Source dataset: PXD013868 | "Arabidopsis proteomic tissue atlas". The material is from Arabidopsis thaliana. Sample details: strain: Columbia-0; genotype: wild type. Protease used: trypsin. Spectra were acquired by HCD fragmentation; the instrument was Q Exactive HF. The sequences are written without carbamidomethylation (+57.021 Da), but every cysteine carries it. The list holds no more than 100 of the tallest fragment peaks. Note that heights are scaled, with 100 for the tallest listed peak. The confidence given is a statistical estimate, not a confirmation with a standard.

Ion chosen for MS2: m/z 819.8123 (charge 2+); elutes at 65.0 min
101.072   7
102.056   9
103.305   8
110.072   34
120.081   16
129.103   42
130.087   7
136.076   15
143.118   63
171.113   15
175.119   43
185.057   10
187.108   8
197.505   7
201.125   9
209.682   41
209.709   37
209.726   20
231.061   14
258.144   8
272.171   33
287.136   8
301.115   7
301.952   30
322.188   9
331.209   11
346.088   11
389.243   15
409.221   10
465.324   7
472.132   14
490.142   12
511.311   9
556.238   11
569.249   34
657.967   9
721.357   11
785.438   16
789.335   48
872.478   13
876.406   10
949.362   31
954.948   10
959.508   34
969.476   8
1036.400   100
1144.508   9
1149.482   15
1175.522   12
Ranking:
  N(deam)DDGSLSCGYCSFR (0.98)
Mods: deamidation on N1 | Theoretical neutral mass: 1637.6086 Da | Matched intensity: 40% | Bonds covered: 10 of 13 | Stretches of unproven order: N1-D2, G4-S5, G9-Y10
Identified fragments:
| m/z | ion |
|---|---|
| 175.12 | y1 |
| 322.19 | y2 |
| 409.22 | y3 |
| 569.25 | y4 |
| 789.34 | y6 |
| 949.36 | y7 |
| 1036.40 | y8 |
| 1149.48 | y9 |
| 231.06 | b2 |
| 346.09 | b3 |
| 490.14 | b5 |
| 472.13 | b5-H2O |
| 258.14 | int GSL |
| 120.08 | imm F |
| 136.08 | imm Y |